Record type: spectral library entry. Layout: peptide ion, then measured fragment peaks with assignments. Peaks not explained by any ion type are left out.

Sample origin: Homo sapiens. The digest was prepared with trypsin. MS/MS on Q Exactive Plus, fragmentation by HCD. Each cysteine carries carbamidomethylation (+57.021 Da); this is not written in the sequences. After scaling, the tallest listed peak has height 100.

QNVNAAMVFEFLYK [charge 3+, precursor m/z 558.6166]
120.081	82	imm F
129.102	59	y1-18
130.087	11	y1-17
136.076	14	imm Y
147.113	22	y1
243.110	9	b2
257.127	11	internal NAA
277.119	26	internal FE
310.176	36	y2
423.262	21	y3
510.234	30	b5-17
527.256	31	b5
570.330	35	y4
581.269	37	b6-17
598.295	57	b6
699.371	40	y5
712.307	20	b7-17
729.334	24	b7
828.395	14	b8
846.438	100	y6
945.512	43	y7
1076.551	15	y8
Confidence: confident

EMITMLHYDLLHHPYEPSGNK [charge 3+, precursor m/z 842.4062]
110.071	88	imm H
129.102	22	y1-18
147.113	10	y1
167.081	6	internal PS-18
185.092	10	internal PS
233.096	30	a2
261.091	42	b2
261.156	5	y2
356.161	7	b3-18
364.234	5	internal LLH
374.173	9	b3
446.214	7	y8^2
457.211	13	b4-18
475.227	8	b4
502.262	40	y5
505.737	10	y9-18^2
514.742	20	y9^2
583.277	7	y10^2
588.245	8	b5-18
606.265	6	b5
631.303	10	y6
696.357	6	y12^2
718.014	13	y18^3
749.365	10	b12^2
794.363	8	y7
817.892	10	b13^2
818.391	12	b13^2 isotope
835.404	17	y14^2
836.408	31	prec-18^3
856.403	8	b7
874.405	9	y8-17
891.421	100	y8
903.935	40	y15^2
960.474	21	y16^2
960.974	27	y16^2 isotope
1025.998	15	y17^2
1028.481	14	y9
1076.529	33	y18^2
1124.550	8	y19-17^2
1133.064	15	y19^2
1133.557	24	y19^2 isotope
1165.534	8	y10
1229.573	8	b10-18
1261.607	5	y11-17
1342.656	5	b11-18
1360.657	16	b11
1497.723	15	b12
Confidence: confident